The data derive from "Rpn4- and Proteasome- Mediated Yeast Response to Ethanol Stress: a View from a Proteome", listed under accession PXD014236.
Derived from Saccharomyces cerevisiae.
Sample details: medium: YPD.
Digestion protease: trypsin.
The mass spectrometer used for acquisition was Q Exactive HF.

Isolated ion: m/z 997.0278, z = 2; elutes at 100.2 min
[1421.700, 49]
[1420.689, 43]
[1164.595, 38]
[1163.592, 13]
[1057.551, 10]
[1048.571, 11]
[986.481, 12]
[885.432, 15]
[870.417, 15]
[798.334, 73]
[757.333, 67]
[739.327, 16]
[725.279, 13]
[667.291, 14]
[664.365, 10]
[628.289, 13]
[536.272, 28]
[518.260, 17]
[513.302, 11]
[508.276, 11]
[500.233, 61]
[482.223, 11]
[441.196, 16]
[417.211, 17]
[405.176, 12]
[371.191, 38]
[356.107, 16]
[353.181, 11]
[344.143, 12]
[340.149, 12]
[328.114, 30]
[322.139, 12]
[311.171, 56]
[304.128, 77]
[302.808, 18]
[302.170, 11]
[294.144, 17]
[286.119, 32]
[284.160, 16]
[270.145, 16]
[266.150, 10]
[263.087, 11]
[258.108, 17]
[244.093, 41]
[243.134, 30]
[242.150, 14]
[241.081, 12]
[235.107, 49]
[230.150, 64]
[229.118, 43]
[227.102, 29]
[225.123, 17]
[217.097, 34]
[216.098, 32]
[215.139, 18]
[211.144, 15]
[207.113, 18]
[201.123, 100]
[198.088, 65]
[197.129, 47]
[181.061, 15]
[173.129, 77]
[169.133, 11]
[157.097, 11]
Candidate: FSSLTKPSSLDQEIQSLL
Estimated confidence: 90%
Lower-ranked matches: none
Organism: Saccharomyces cerevisiae
Fragment assignments:
m/z 207.113: a2+
m/z 217.097: b2-H2O+
m/z 235.107: b2+
m/z 294.144: a3+
m/z 304.128: b3-H2O+
m/z 322.139: b3+
m/z 417.211: b4-H2O+
m/z 508.276: a5+
m/z 518.260: b5-H2O+
m/z 536.272: b5+
m/z 664.365: b6+
m/z 1048.571: b10+
m/z 1163.592: b11+
m/z 1420.689: b13+
m/z 1421.700: b13+ 13C